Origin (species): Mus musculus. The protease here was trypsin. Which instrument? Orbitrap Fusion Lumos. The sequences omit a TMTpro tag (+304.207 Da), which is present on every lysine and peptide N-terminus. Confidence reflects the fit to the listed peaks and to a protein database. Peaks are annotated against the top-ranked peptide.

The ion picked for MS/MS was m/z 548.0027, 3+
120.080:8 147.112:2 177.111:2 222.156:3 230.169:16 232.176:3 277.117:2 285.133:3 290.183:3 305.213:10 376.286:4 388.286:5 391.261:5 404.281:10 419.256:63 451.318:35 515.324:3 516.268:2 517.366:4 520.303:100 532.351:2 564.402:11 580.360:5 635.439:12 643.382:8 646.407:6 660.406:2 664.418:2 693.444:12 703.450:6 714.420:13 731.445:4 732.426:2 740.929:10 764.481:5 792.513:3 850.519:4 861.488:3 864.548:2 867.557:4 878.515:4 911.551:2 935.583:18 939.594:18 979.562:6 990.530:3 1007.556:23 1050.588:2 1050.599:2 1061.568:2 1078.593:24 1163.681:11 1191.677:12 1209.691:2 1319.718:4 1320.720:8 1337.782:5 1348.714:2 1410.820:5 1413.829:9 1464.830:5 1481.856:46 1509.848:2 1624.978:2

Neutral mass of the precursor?
Mass (neutral) 1640.986 Da, computed as (m/z − 1.00728) × 3.

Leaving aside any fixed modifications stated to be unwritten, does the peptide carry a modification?
No modifications to list.

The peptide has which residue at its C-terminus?
That is lysine (K).

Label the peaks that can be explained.
451.32: y1 +K; 564.40: y2 +I; 635.44: y3 +A; 764.48: y4 +E; 911.55: y5 +F; 532.35: b2 +RA; 660.41: b3 +Q; 731.45: b4 +A; 878.52: b5 +F; 1007.56: b6 +E; 1078.59: b7 +A; 1191.68: b8 +I; 1163.68: y8-H2O; 515.32: b2-NH3; 643.38: b3-NH3; 714.42: b4-NH3; 861.49: b5-NH3; 990.53: b6-NH3; 1061.57: b7-NH3; 703.45: a4; 850.52: a5; 979.56: a6; 1050.60: a7; 120.08: Imm-F; 305.21: tag ion

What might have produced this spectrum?
1) RAQAFEAIK (0.99)